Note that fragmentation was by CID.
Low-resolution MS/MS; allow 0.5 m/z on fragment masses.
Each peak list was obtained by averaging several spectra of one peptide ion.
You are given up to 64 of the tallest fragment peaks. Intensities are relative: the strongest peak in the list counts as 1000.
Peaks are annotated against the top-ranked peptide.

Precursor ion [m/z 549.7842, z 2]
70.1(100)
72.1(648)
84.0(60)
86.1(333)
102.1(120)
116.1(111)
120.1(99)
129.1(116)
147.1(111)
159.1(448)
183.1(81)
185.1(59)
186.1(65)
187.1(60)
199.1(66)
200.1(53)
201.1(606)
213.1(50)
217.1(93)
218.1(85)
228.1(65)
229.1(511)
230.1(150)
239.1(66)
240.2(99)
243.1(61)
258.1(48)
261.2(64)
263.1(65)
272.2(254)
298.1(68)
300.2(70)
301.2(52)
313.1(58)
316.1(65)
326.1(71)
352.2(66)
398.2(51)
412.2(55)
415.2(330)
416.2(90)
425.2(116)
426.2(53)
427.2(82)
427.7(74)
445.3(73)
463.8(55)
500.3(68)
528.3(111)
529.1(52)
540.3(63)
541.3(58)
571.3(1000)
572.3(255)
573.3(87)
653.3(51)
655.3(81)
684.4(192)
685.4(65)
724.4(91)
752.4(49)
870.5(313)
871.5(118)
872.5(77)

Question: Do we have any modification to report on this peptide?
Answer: No, none to report.

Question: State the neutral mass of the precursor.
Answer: 1097.554 Da, the result of (m/z minus 1.00728) times 2.

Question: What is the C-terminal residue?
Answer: Lysine (K).

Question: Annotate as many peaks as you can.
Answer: 147.1 -> y1, 571.3 -> y5, 684.4 -> y6, 870.5 -> y8, 229.1 -> b2, 300.2 -> b3, 415.2 -> b4, 528.3 -> b5, 129.1 -> y1-H2O, 201.1 -> a2, 272.2 -> a3, 500.3 -> a5, 70.1 -> imm P, 72.1 -> imm V, 86.1 -> imm L/I, 416.2 -> b4 13C, 572.3 -> y5 13C, 685.4 -> y6 13C, 871.5 -> y8 13C

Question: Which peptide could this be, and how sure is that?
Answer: MPADLVHSTK
Conf.: firm

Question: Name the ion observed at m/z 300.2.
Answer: Peak m/z 300.2 -> b3: the first 3 residues (MPA), charge 1+.